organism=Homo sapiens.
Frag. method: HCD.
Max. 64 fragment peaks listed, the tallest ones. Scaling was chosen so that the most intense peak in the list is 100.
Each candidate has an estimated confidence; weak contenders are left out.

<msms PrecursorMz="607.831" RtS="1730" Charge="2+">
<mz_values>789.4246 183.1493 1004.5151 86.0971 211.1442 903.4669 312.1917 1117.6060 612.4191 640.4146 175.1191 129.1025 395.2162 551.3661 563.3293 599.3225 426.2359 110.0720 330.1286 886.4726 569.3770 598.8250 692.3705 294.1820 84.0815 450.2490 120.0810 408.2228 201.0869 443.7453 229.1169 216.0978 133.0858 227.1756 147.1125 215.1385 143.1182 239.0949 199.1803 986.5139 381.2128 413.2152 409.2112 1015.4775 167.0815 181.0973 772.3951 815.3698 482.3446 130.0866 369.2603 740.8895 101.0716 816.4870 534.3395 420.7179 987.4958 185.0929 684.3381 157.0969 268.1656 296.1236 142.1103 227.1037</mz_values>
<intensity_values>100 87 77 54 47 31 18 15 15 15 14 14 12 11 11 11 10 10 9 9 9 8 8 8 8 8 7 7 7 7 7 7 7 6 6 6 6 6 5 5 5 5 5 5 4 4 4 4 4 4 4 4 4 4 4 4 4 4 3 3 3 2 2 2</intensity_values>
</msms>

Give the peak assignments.
175.1191 y1; 450.2490 y3; 563.3293 y4; 692.3705 y5; 789.4246 y6; 395.2162 y6^2; 903.4669 y7; 1004.5151 y8; 1117.6060 y9; 211.1442 b2; 312.1917 b3; 426.2359 b4; 772.3951 y6-17; 986.5139 y8-18; 987.4958 y8-17; 294.1820 b3-18; 408.2228 b4-18; 409.2112 b4-17; 183.1493 a2; 598.8250 p-18^2; 599.3225 p-17^2; 215.1385 internal LT; 216.0978 internal TN; 227.1037 internal PE; 86.0971 imm. L/I; 101.0716 imm. Q; 120.0810 imm. F

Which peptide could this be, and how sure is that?
1. PLTNPELFQR	99%

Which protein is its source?
26S proteasome regulatory subunit 10B (PSMC6, P62333), residues 152 to 161.

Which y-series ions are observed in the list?
y1, y3, y4, y5, y6, y7, y8 and y9.

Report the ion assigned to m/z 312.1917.
The m/z 312.1917 peak is b3, meaning the first 3 residues (PLT), charge 1+.